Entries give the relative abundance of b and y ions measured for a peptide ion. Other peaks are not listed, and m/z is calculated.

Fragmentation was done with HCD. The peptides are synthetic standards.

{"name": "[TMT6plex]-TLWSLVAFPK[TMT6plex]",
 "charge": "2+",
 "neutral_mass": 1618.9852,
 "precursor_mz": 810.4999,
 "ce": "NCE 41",
 "mz": [473.328,331.218,444.302,717.413,830.497,376.276,630.381,929.566,620.397,691.434,1000.603,790.502,990.619,903.586,1147.671],
 "intensity": [999,500,420,330,230,220,200,170,160,130,130,50,30,20,20],
 "label": ["y2","b1","b2","b4","b5","y1","b3","b6","y3","y4","b7","y5","y7","y6","b8"]}

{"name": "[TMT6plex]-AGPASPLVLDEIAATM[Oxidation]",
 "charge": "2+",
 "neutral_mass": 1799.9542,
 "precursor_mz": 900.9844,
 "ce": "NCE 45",
 "mz": [613.351,166.053,823.488,526.319,267.101,358.229,301.207,922.556,1150.667,455.282,710.403,338.138,1035.640,1279.710],
 "intensity": [999,659,659,420,400,310,260,220,70,60,40,20,20,10],
 "label": ["b5","y1","b7","b4","y2","b2","b1","b8","b10","b3","b6","y3","b9","b11"]}

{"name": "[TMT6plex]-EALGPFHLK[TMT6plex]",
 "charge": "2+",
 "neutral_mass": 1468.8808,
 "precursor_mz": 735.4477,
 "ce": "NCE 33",
 "mz": [376.276,543.334,430.250,489.360,927.561,359.213,600.355,870.540,626.419,981.536,844.477,556.345,1040.645,1111.682,1094.620,464.284,491.271,520.826,773.487,435.774,697.408,547.813,387.247],
 "intensity": [999,809,739,709,669,619,549,410,390,320,260,250,220,210,150,140,120,90,70,60,40,30,20],
 "label": ["y1","b3","b2","y2","y6","b1","b4","y5","y3","b7","b6","y8 2+","y7","y8","b8","y6 2+","b7 2+","y7 2+","y4","y5 2+","b5","b8 2+","y4 2+"]}

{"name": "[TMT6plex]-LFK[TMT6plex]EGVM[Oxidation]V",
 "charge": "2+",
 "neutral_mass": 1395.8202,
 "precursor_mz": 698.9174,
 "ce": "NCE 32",
 "mz": [566.860,640.378,488.815,343.254,517.326,265.122,490.323,1054.580,907.512,1132.713,847.581,1033.645,364.190],
 "intensity": [999,420,410,320,240,110,90,90,70,60,40,40,20],
 "label": ["b6 2+","b7 2+","b4 2+","b1","b5 2+","y2","b2","y7","y6","b6","b3","b5","y3"]}

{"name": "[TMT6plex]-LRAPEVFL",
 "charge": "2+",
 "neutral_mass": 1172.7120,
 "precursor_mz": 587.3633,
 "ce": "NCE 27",
 "mz": [521.816,448.282,279.170,398.748,895.556,796.488,570.393,604.334,132.102,1042.625,378.239,334.226,499.355],
 "intensity": [999,420,320,280,180,90,70,50,40,30,20,10,10],
 "label": ["b7 2+","b6 2+","y2","b5 2+","b6","b5","b3","y5","y1","b7","y3","b4 2+","b2"]}

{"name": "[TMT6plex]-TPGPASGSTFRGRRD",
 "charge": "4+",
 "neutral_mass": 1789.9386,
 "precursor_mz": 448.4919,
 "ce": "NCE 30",
 "mz": [485.292,569.789,605.308,436.225,331.218,503.268,526.273,380.195,653.834,653.382,682.345,487.583,497.762],
 "intensity": [999,340,240,170,160,100,100,80,50,30,20,10,10],
 "label": ["b3","y10 2+","y11 2+","y12 3+","b1","y4","y9 2+","y10 3+","y12 2+","b5","y13 2+","y14 3+","y8 2+"]}